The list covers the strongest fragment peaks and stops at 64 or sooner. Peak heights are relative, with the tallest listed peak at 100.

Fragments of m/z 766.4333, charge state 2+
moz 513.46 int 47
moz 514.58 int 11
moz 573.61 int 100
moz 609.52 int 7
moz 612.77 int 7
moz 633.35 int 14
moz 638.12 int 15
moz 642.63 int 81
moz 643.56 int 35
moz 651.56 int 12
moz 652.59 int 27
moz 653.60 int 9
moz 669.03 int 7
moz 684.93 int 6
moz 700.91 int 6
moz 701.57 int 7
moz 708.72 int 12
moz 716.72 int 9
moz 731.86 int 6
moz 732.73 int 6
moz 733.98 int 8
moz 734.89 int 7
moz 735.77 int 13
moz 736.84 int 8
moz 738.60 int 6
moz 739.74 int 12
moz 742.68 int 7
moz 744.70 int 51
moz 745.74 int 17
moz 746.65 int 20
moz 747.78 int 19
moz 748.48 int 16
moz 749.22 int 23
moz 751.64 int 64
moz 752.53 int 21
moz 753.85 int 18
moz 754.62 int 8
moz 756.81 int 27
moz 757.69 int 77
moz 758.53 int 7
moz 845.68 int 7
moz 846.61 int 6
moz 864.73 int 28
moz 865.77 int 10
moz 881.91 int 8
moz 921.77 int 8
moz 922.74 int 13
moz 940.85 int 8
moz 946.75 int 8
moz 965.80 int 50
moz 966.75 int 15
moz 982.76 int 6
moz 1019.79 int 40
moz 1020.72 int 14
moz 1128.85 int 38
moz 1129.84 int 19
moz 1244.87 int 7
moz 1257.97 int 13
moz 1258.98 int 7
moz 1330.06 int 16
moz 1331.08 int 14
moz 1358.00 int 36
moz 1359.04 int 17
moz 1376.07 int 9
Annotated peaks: y5 513.46, y5 13C 514.58, y10^2 573.61, b6-H2O 633.35, y11^2 638.12, b6 651.56, y6-NH3 652.59, y6-NH3 13C 653.60, b7-H2O 746.65, p-H2O^2 757.69, b8-H2O 845.68, y8-NH3 864.73, y8-NH3 13C 865.77, y8 881.91, y9 982.76, b9 1019.79, b9 13C 1020.72, b12 1244.87, y11-NH3 1257.97, y11-NH3 13C 1258.98, b13 1358.00, b13 13C 1359.04
Leading candidate: SGLEYTIVRPAGLR
Match probability: 99%
Competing matches: none
Mods: none; Molecular formula: C68H114N20O20; Error: +0.1 ppm; Cleavages seen: 7 of 13; Precursor neutral mass: 1530.852 Da; Stretches of unproven order: S1-L3, I7-R9, P10-G12

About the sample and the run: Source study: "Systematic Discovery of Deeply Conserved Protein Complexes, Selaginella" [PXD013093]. The sample comes from Selaginella moellendorffii. Conditions of this sample: run type: fraction series; material: green tissue; extract: native protein extract, size exclusion chromatography; fraction: SEC fraction 06. Peptides were produced with trypsin as the protease. MS used: Orbitrap Fusion Lumos. Fragments were measured at unit resolution, so match them within 0.5 m/z.